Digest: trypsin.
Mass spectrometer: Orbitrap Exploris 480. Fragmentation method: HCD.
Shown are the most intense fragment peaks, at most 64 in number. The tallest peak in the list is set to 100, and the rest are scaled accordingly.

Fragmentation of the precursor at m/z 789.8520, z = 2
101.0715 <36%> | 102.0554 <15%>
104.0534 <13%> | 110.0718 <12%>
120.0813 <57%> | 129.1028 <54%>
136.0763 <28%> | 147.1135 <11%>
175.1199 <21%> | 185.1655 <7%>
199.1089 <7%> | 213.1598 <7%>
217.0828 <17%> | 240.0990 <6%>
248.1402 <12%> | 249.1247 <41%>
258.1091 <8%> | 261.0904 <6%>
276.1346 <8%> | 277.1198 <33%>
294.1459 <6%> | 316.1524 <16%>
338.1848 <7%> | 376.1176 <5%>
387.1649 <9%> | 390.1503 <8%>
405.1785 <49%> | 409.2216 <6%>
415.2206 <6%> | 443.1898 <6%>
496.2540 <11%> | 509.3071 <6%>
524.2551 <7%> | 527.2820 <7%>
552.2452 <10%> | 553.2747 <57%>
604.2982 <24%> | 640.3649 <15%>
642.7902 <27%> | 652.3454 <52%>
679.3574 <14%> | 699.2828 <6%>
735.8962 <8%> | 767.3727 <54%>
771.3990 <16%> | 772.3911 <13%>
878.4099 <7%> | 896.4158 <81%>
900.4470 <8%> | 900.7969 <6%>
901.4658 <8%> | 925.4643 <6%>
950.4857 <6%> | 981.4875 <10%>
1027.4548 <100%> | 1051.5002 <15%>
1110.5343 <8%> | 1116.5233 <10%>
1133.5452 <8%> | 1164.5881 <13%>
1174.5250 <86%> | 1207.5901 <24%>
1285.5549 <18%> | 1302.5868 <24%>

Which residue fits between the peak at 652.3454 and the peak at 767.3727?
The gap comes to 115.0273. The residue that fits is aspartate (D), residue mass 115.0269.

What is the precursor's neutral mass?
Computed: 1577.689 Da. Method: (m/z − 1.00728) × 2.

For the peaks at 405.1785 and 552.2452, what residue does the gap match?
gap=147.0667; residue=phenylalanine (F); residue mass=147.0684

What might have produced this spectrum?
  FEQFMEDVGSAYR, 0.99

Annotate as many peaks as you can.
[(101.0715, "Q immonium"), (102.0554, "E immonium"), (104.0534, "M immonium"), (120.0813, "F immonium"), (136.0763, "Y immonium"), (175.1199, "y1"), (240.0990, "internal EQ-H2O"), (248.1402, "internal QF-CO"), (249.1247, "a2"), (258.1091, "internal EQ"), (261.0904, "internal ME"), (276.1346, "internal QF"), (277.1198, "b2"), (338.1848, "y2"), (376.1176, "internal MED"), (387.1649, "b3-H2O"), (405.1785, "b3"), (409.2216, "y3"), (496.2540, "y4"), (524.2551, "a4"), (552.2452, "b4"), (553.2747, "y5"), (642.7902, "y11-H2O^2"), (652.3454, "y6"), (767.3727, "y7"), (878.4099, "y8-H2O"), (896.4158, "y8"), (1027.4548, "y9"), (1174.5250, "y10"), (1285.5549, "y11-NH3"), (1302.5868, "y11")]

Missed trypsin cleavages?
None were missed.